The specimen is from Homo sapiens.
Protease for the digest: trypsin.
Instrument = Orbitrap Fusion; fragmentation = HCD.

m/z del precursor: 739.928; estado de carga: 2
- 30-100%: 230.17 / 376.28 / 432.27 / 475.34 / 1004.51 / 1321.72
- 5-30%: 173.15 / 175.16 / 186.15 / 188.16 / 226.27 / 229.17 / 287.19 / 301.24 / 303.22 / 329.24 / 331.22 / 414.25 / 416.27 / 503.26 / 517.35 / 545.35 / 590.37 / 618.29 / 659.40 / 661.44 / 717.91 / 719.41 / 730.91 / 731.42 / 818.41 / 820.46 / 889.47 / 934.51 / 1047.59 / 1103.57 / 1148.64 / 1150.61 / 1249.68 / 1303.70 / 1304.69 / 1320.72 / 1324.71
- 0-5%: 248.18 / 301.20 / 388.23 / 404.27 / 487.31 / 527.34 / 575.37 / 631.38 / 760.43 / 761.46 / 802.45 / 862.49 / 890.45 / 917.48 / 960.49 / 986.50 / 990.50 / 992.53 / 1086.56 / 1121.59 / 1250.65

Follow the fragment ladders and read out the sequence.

Precursor m/z 739.928, charge 2+, neutral mass 1477.841 Da.

y series, reading in from the C-terminus, initial value water plus a proton (19.018):
y1 376.28: +357.26 = K(+229.16)
y2 475.34: +99.06 = V
y3 590.37: +115.03 = D
y4 719.41: +129.04 = E
y5 820.46: +101.05 = T
y6 934.51: +114.05 = N
y7 1047.59: +113.08 = L/I
y8 1148.64: +101.05 = T
From the last y ion up to MH+: 330.21 = T with the terminal +229.16

b ions in order from the N-terminus, measured from a proton (1.007):
b1 331.22: +330.21 = T with the terminal +229.16
b2 432.27: +101.05 = T
b3 545.35: +113.08 = L/I
b4 659.40: +114.05 = N
b5 760.43: +101.03 = T
b6 889.47: +129.04 = E
b7 1004.51: +115.04 = D
b8 1103.57: +99.06 = V
From the last b ion up to MH+ less water: 357.27 = K(+229.16)

The peptide comes out as [TMT6plex]-TTINTEDVK[TMT6plex], calculated mass 1477.839 Da. Note that the steps do not separate L from I.

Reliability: high, 99%
Ions assigned: 376.28 y1 | 475.34 y2 | 590.37 y3 | 719.41 y4 | 820.46 y5 | 934.51 y6 | 1047.59 y7 | 1148.64 y8 | 331.22 b1 | 432.27 b2 | 545.35 b3 | 659.40 b4 | 760.43 b5 | 889.47 b6 | 1004.51 b7 | 1103.57 b8 | 802.45 y5-H2O | 917.48 y6-NH3 | 414.25 b2-H2O | 527.34 b3-H2O | 986.50 b7-H2O | 1086.56 b8-NH3 | 303.22 a1 | 404.27 a2 | 517.35 a3 | 730.91 parent-H2O++ | 731.42 parent-NH3++ | 230.17 intact tag